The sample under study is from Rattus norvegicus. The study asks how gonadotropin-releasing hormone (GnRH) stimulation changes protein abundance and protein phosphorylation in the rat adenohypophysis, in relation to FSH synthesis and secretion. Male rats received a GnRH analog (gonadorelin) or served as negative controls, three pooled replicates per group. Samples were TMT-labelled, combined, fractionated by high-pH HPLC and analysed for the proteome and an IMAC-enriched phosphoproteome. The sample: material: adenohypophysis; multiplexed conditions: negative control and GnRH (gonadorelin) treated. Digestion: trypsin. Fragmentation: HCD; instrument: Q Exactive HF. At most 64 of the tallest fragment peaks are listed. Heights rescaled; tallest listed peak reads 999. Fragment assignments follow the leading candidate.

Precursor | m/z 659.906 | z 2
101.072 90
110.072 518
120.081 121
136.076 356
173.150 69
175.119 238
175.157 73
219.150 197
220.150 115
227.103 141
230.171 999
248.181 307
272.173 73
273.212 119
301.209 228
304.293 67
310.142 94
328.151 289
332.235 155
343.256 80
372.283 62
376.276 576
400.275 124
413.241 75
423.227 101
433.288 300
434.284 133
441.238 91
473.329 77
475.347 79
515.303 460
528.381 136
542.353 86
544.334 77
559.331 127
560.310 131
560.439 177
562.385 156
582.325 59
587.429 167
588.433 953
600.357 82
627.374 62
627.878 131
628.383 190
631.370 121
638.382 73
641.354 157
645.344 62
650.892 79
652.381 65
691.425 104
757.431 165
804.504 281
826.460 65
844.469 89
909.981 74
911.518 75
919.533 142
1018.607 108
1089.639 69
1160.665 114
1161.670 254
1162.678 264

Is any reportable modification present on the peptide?
Reportable modification: yes; a TMT 6/10/11-plex tag on the N-terminus and a TMT 6/10/11-plex tag on K8.

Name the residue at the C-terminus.
Lysine, symbol K.

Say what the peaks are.
* 376.28 = y1 +K[TMT6plex]
* 475.35 = y2 +V
* 562.39 = y3 +S
* 691.43 = y4 +E
* 804.50 = y5 +L
* 919.53 = y6 +D
* 1018.61 = y7 +V
* 301.21 = b1 +[TMT6plex]-A
* 400.28 = b2 +V
* 515.30 = b3 +D
* 628.38 = b4 +L
* 757.43 = b5 +E
* 844.47 = b6 +S
* 826.46 = b6-H2O
* 273.21 = a1
* 372.28 = a2
* 650.89 = parent-H2O(2+)
* 230.17 = tag ion

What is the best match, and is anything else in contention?
[TMT6plex]-AVDLESVK[TMT6plex] 0.99

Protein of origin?
Microtubule-associated protein 4 (Map4, Q5M7W5), residues 226 to 233.

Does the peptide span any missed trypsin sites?
Zero missed sites.

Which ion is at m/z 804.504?
For m/z 804.504, the assignment is y5: the last 5 residues (LESVK), charge 1+.

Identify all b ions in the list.
b1, b2, b3, b4, b5 and b6.